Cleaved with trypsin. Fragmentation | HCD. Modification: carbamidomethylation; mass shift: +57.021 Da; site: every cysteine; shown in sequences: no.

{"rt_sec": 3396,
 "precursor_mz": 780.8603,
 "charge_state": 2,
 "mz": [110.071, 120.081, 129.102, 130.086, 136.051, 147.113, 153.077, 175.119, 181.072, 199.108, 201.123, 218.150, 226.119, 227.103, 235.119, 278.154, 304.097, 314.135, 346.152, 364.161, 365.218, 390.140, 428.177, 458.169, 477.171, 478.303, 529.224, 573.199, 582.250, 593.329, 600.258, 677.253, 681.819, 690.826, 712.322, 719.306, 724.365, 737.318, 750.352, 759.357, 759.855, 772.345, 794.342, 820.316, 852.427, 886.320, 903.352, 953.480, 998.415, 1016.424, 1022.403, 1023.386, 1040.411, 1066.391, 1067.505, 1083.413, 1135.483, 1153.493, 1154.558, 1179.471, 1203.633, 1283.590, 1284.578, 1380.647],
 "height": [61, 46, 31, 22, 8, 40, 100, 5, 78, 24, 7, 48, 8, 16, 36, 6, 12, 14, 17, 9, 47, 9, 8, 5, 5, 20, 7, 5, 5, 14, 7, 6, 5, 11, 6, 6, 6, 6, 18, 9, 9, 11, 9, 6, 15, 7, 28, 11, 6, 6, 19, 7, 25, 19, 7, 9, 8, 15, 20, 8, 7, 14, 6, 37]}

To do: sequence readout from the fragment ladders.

Taking the precursor at m/z 780.8603 with its charge of 2+, we get a neutral mass of 1559.706 Da.

y ions, from the C-terminus, starting at water plus a proton (19.018):
y1 147.113: +128.095 = K
y2 218.150: +71.037 = A
y3 365.218: +147.068 = F
y4 478.303: +113.085 = L/I
y5 593.329: +115.026 = D
y6 724.365: +131.036 = M
y 852.427: +128.062 = a gap, perhaps Q, or A + G
y 953.480: +101.053 = T
y 1154.558: +201.078 = a gap, perhaps N + S
y 1283.590: +129.032 = E
y 1380.647: +97.057 = P
Final y -> MH+: 180.07 = H with the terminal +43.01

Reading from the N-terminal end, the b series starts at a proton (1.007):
b1 181.072: +180.065 = H with the terminal +43.01
b 1083.413: +902.341 = residues left unassigned

Putting the steps together: (+43.01)-HPE[201.078 Da]T[128.062 Da]MDLFAK. This is not a full sequence. Leu and Ile weigh the same, so both are written L.

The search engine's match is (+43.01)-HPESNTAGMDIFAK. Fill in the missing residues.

SN accounts for the 201.078 gap (calc. 201.075).
AG accounts for the 128.062 gap (calc. 128.059).
The whole peptide comes to 1559.704 Da, against 1559.706 measured.

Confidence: 99%
Fragment annotation: 110.071 -> H immonium; 120.081 -> F immonium; 129.102 -> y1-18; 130.086 -> y1-17; 147.113 -> y1; 153.077 -> a1; 181.072 -> b1; 199.108 -> int PE-28; 201.123 -> y2-17; 218.150 -> y2; 227.103 -> int PE; 304.097 -> int GMD; 314.135 -> int PES; 365.218 -> y3; 428.177 -> int PESN; 478.303 -> y4; 529.224 -> int PESNT; 593.329 -> y5; 600.258 -> int PESNTA; 681.819 -> y13-18^2; 690.826 -> y13^2; 724.365 -> y6; 772.345 -> precursor-17^2; 820.316 -> b8-17; 852.427 -> y8; 953.480 -> y9; 1066.391 -> b10-17; 1083.413 -> b10; 1154.558 -> y11; 1179.471 -> b11-17; 1283.590 -> y12; 1380.647 -> y13